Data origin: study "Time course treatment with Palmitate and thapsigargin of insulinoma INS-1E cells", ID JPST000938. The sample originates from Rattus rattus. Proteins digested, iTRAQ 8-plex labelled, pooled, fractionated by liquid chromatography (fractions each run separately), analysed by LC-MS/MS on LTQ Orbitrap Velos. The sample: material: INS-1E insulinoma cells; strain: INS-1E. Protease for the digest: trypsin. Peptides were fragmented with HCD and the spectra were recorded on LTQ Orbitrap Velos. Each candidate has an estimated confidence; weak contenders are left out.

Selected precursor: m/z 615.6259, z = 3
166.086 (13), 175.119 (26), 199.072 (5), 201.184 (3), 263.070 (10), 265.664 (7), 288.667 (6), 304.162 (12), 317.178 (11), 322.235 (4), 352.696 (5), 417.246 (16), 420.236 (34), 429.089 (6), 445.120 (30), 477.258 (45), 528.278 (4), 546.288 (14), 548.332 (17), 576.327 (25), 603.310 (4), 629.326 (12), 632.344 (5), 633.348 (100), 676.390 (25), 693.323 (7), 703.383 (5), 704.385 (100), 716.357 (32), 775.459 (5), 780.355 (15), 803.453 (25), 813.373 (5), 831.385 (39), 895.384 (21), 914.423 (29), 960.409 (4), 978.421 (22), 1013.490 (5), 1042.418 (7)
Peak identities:
175.119 → y(1)
304.162 → y(2)
417.246 → y(3)
546.288 → y(4)
693.323 → y(5)
780.355 → y(6)
895.384 → y(7)
1042.418 → y(8)
420.236 → b(1)
477.258 → b(2)
576.327 → b(3)
633.348 → b(4)
704.385 → b(5)
803.453 → b(6)
528.278 → y(4)-H2O
629.326 → y(5)-CH4SO
716.357 → y(6)-CH4SO
831.385 → y(7)-CH4SO
978.421 → y(8)-CH4SO
548.332 → a(3)
676.390 → a(5)
775.459 → a(6)
263.070 → internal M[Oxidation]D
Putative peptide: [iTRAQ8plex]-DGVGAVM[Oxidation]DSM[Oxidation]ELER (prob. 99%)
Mods: an iTRAQ 8-plex tag on the N-terminus, oxidation on M7 and oxidation on M10
Molecular formula: C67[13C]7H125N20[15N]O29S2
Precursor error: -2.2 ppm
Cleavages seen: 13 of 13
Source protein: Elongation factor G, mitochondrial (Gfm1, Q07803)
Position in protein: 84-97
Measured neutral mass: 1843.856 Da
Stretches of unproven order: none